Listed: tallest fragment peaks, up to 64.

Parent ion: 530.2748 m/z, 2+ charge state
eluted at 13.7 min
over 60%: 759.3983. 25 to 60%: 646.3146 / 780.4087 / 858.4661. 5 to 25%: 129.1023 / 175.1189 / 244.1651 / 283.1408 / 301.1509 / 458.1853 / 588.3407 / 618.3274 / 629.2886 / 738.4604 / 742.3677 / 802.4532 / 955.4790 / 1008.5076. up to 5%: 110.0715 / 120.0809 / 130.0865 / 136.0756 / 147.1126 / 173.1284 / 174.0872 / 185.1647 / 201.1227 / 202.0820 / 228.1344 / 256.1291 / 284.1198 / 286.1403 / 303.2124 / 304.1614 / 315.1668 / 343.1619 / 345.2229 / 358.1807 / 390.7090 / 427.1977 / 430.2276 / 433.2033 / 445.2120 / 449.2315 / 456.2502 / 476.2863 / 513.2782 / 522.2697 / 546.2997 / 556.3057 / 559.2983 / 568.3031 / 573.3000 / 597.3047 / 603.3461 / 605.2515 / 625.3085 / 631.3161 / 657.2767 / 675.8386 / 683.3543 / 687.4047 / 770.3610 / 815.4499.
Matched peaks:
175.1189  y1 +R
304.1614  y2 +E
433.2033  y3 +E
646.3146  y5 +NV
759.3983  y6 +I
858.4661  y7 +V
202.0820  b2 +NS
301.1509  b3 +V
629.2886  y5-17
742.3677  y6-17
283.1408  b3-18
174.0872  a2
228.1344  internal-IN
343.1619  internal-NVE
Peptide: NSVINVEER (confidence 99%)
Modified residues: none
Formula: C43H74N14O17
Bonds covered: 6 of 8
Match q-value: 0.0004
Source protein: Peptidase M41 domain-containing protein (PPAR00522_LOCUS12544, A0A7S0V718)

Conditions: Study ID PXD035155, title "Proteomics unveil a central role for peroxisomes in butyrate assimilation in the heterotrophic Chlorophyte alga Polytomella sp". The origin of the sample is Polytomella sp. SAG 198.80. Sample details: strain: SAG 198.80; material: cells; medium: HBP medium with butyrate (1 gC/L); time: exponential growth phase. Proteins were cut into peptides with trypsin. Acquisition instrument: Q Exactive HF.